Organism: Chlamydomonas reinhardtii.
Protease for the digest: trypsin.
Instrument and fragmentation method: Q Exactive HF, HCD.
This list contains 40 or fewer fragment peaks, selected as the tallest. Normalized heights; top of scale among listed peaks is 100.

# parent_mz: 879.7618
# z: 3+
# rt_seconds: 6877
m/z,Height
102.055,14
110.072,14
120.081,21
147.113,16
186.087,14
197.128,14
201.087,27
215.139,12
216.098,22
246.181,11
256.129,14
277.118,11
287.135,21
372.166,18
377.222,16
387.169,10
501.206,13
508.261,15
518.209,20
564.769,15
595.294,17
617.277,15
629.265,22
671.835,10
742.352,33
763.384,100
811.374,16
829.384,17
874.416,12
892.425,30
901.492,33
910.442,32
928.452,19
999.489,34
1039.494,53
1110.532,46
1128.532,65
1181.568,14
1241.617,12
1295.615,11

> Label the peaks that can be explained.
| m/z | ion |
|---|---|
| 147.113 | y(1) |
| 246.181 | y(2) |
| 377.222 | y(3) |
| 508.261 | y(4) |
| 595.294 | y(5) |
| 763.384 | y(7) |
| 892.425 | y(8) |
| 1039.494 | y(9) |
| 1110.532 | y(10) |
| 1181.568 | y(11) |
| 1295.615 | y(12) |
| 372.166 | b(3) |
| 501.206 | b(4) |
| 629.265 | b(5) |
| 742.352 | b(6) |
| 829.384 | b(7) |
| 928.452 | b(8) |
| 999.489 | b(9) |
| 1128.532 | b(10) |
| 564.769 | b(10)^2 |
| 1241.617 | b(11) |
| 671.835 | b(12)^2 |
| 874.416 | y(8)-H2O |
| 811.374 | b(7)-H2O |
| 910.442 | b(8)-H2O |
| 186.087 | int. NA |
| 197.128 | int. IT-H2O |
| 201.087 | int. AE |
| 215.139 | int. IT |
| 216.098 | int. TN |
| 256.129 | int. PAS |
| 277.118 | int. FE |
| 287.135 | int. TNA |
| 387.169 | int. PASM |
| 518.209 | int. PASMM |
| 617.277 | int. PASMMV |
| 102.055 | immonium E |
| 110.072 | immonium H |
| 120.081 | immonium F |

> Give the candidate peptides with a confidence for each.
AYHEQLSVAEITNAAFEPASMMVK - almost certain

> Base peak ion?
Ion: y(7). m/z: 763.384. Corresponds to the last 7 residues (PASMMVK), charge 1+.

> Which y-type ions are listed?
y1, y2, y3, y4, y5, y7, y8, y9, y10, y11 and y12.

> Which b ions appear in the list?
b3, b4, b5, b6, b7, b8, b9, b10, b11 and b12.